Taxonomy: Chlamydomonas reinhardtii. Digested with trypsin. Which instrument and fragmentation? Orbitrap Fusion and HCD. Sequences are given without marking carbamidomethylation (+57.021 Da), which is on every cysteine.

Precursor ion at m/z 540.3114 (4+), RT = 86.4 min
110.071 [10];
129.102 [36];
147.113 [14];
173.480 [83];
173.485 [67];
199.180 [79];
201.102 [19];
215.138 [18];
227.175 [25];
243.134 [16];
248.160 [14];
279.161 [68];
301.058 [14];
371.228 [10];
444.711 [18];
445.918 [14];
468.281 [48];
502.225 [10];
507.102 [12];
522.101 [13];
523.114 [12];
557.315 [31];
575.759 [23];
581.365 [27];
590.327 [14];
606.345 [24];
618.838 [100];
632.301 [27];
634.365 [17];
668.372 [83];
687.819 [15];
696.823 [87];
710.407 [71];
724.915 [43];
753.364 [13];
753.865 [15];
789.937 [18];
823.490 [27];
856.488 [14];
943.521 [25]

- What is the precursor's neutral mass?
  From (m/z − 1.00728) × 4 we get 2157.216 Da.

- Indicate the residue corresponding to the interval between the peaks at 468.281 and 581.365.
  Spacing 113.084 -> leucine or isoleucine (L/I), residue mass 113.084.

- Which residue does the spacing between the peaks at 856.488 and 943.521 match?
  For a gap of 87.033, the match is serine (S), with residue mass 87.032.

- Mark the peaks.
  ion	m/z
Imm-H	110.07
y1-H2O+	129.10
y1+	147.11
internal LL-CO	199.18
internal TI	215.14
internal LL	227.18
internal LE	243.13
y2+	248.16
y13+++	445.92
b4+	468.28
b5+	581.37
y11++	590.33
y6+	606.35
y12++	618.84
y18+++	634.37
y13++	668.37
b6+	710.41
y14++	724.92
b7+	823.49
y8+	856.49
y9+	943.52

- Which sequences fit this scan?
  - KEPLLELVGVHSHLGSTITK (0.99)

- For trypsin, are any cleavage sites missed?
  Yes: after K1 (1 in all).